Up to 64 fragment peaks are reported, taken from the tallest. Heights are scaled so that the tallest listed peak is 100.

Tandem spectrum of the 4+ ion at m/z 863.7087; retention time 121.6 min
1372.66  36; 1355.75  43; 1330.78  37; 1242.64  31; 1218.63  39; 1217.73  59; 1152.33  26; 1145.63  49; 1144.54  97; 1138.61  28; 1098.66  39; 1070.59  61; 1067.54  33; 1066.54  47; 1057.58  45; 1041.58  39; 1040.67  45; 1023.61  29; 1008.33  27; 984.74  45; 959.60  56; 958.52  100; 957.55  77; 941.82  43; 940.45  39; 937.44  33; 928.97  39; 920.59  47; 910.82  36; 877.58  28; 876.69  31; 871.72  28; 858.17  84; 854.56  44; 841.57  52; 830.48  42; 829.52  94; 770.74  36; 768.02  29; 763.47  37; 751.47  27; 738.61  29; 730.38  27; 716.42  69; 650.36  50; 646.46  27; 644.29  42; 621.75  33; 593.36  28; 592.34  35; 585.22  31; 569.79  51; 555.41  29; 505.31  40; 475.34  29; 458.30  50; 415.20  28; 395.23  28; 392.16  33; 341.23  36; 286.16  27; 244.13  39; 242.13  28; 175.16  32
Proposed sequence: (ac)-HVILGTQQFKPNEFASQINLSVENAWGILR, probability 0.45
Measured neutral mass: 3450.806 Da
Interpreted peaks:
| m/z | ion |
|---|---|
| 175.16 | y(1) |
| 392.16 | b(3) |
| 415.20 | y(7)++ |
| 458.30 | y(4) |
| 505.31 | b(4) |
| 585.22 | b(15)+++ |
| 644.29 | y(5) |
| 646.46 | b(11)++ |
| 768.02 | b(13)++ |
| 829.52 | y(7) |
| 830.48 | y(7) isotope |
| 920.59 | b(16)++ |
| 958.52 | y(8) |
| 984.74 | b(17)++ |
| 1057.58 | y(9) |
| 1066.54 | b(9) |
| 1067.54 | b(9) isotope |
| 1144.54 | y(10) |
| 1145.63 | y(10) isotope |

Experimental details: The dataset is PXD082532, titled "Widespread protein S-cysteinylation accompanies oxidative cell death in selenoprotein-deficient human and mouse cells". Organisms in this study: Homo sapiens and Mus musculus. Sample conditions: extract: in-gel tryptic digest. Enzymatic digestion was performed using trypsin. Acquisition: HCD on Orbitrap Fusion Lumos. Fragment masses are of low resolution, good to about 0.5 m/z.